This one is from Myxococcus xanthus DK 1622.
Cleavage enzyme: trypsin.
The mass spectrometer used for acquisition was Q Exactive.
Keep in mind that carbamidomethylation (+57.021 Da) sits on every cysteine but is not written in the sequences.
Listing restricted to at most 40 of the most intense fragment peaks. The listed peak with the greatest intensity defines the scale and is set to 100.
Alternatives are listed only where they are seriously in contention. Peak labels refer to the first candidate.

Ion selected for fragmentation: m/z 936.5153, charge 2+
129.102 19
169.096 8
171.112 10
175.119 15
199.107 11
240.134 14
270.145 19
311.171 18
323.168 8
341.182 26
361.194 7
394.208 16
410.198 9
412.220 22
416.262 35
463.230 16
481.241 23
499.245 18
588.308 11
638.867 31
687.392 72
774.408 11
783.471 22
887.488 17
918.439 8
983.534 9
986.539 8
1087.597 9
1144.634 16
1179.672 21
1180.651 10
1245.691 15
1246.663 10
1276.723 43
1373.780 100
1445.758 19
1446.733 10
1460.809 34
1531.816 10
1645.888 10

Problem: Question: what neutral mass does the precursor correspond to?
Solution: 1871.016 Da, found by subtracting 1.00728 from the m/z and multiplying the difference by 2.

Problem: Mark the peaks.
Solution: [(175.12, "y1"), (783.47, "y7"), (1179.67, "y11"), (1276.72, "y12"), (638.87, "y12^2+"), (1373.78, "y13"), (687.39, "y13^2+"), (1460.81, "y14"), (199.11, "b2"), (270.15, "b3"), (341.18, "b4"), (412.22, "b5"), (323.17, "b4-H2O"), (394.21, "b5-H2O"), (481.24, "b6-H2O"), (171.11, "a2"), (169.10, "internal PA"), (240.13, "internal PAA"), (311.17, "internal PAAA")]

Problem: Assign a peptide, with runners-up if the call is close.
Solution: {"TPAAASPPPVAEPTVITPR": 0.99}

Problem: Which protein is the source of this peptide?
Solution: Membrane protein (MXAN_4740, Q1D371), residues 111 to 129.

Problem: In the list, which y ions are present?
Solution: y1, y7, y11, y12, y13 and y14.

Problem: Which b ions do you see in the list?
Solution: b2, b3, b4 and b5.

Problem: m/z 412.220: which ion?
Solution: You are looking at b5 at m/z 412.220, which corresponds to the first 5 residues (TPAAA), charge 1+.